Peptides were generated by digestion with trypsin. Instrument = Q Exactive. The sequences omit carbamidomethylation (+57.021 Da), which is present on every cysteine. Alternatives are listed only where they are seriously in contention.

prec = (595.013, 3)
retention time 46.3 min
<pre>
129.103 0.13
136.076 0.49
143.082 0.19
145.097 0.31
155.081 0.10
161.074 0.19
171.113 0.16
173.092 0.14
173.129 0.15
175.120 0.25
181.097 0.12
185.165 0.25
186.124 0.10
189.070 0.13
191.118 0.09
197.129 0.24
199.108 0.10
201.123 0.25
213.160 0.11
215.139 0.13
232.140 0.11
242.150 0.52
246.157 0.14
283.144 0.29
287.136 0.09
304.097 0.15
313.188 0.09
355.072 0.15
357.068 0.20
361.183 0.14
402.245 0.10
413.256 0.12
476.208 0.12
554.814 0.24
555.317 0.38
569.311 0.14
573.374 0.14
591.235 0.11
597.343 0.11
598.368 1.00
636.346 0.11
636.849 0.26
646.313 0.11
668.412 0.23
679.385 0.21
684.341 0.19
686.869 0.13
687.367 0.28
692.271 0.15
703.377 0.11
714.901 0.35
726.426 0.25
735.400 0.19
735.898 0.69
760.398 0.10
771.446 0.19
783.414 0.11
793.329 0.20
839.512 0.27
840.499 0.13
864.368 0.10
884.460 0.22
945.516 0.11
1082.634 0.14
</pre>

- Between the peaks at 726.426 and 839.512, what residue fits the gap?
  The peaks are 113.086 apart, matching leucine or isoleucine (L/I) with residue mass 113.084.

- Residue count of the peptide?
  Peptide length = 16 residues.

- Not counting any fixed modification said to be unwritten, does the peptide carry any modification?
  No reportable modification.

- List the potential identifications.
  AAVIAFQDKLQPVINR
Assignment confidence: secure

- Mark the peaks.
  598.368 = y5, 242.150 = b3, 714.901 = y12^2, 839.512 = y7, 726.426 = y6, 175.120 = y1, 679.385 = y11^2, 771.446 = y13^2, 143.082 = b2, 1082.634 = y9, 597.343 = y10-NH3^2, 402.245 = y3
Likely also present: GMDITVVTTATTDDEGR (3+, m/z 594.61): 189.070 = b2, 232.140 = y2, 304.097 = b3, 361.183 = y3, 476.208 = y4, 591.235 = y5, 793.329 = y7, 864.368 = y8